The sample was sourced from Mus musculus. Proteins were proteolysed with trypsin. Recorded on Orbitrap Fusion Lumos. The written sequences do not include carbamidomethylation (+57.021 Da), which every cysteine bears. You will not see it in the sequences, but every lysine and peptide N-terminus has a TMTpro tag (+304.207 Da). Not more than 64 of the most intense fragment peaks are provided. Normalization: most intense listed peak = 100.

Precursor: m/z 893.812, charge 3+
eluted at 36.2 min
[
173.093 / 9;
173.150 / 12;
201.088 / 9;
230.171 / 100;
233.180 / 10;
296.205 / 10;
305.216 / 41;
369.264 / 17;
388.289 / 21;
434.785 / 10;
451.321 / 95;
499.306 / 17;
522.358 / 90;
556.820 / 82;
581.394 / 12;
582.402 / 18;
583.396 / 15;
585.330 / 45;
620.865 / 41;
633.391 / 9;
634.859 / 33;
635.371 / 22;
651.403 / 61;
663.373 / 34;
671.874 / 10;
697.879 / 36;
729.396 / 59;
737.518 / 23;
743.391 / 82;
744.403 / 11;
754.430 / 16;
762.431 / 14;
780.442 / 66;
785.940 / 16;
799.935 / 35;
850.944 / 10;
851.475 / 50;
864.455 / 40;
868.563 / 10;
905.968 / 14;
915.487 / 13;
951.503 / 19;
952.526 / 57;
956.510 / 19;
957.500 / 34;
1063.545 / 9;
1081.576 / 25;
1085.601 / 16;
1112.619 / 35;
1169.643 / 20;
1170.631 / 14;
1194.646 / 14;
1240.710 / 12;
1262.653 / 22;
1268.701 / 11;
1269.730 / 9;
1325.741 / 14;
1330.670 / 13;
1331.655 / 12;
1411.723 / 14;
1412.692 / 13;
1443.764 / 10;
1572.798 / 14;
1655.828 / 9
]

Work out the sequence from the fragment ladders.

The precursor at m/z 893.812 with charge 3+ has a neutral mass of 2678.414 Da.

y ions in order from the C-terminus, measured from water plus a proton (19.018):
y1 451.321: +432.303 = K(+304.21)
y2 522.358: +71.037 = A
y3 651.403: +129.045 = E
y4 780.442: +129.039 = E
y5 851.475: +71.033 = A
y6 952.526: +101.051 = T
y7 1081.576: +129.050 = E
y8 1194.646: +113.070 = L/I
Final y -> MH+: 1484.78 = an unresolved gap

b fragments, read from the N-terminus, starting with one proton (1.007):
b1 737.518: +736.511 = K(+304.21) with the terminal +304.21
b2 868.563: +131.045 = M
b4 1112.619: +244.056 = a gap that may be D + E (this step gives no order)
b5 1169.643: +57.024 = G
b6 1268.701: +99.058 = V
b7 1325.741: +57.040 = G

b 1325.741 plus y 1194.646 differs from the neutral mass plus two protons by 160.04 = C(+57.02)

Together the steps give KM(244.056 Da)GVGCLETAEEAK, with each open stretch written as its mass. Leu and Ile weigh the same, so both are written L.

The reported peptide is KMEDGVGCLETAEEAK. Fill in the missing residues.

- ED: calculated 244.070, observed 244.056
Peptide mass: 2678.408 Da (calculated).

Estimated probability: 99%
Fragment ions: y1 at 451.32; y2 at 522.36; y3 at 651.40; y4 at 780.44; y5 at 851.48; y6 at 952.53; y7 at 1081.58; y8 at 1194.65; y10 at 1411.72; b1 at 737.52; b1++ at 369.26; b2 at 868.56; b2++ at 434.79; b3++ at 499.31; b4 at 1112.62; b4++ at 556.82; b5 at 1169.64; b5++ at 585.33; b6 at 1268.70; b6++ at 634.86; b7 at 1325.74; b7++ at 663.37; b8++ at 743.39; b9++ at 799.94; b10++ at 864.46; y3-H2O at 633.39; y4-H2O at 762.43; y7-H2O at 1063.55; b11-H2O++ at 905.97; internal TA at 173.09; internal AE at 201.09; cleaved tag at 305.22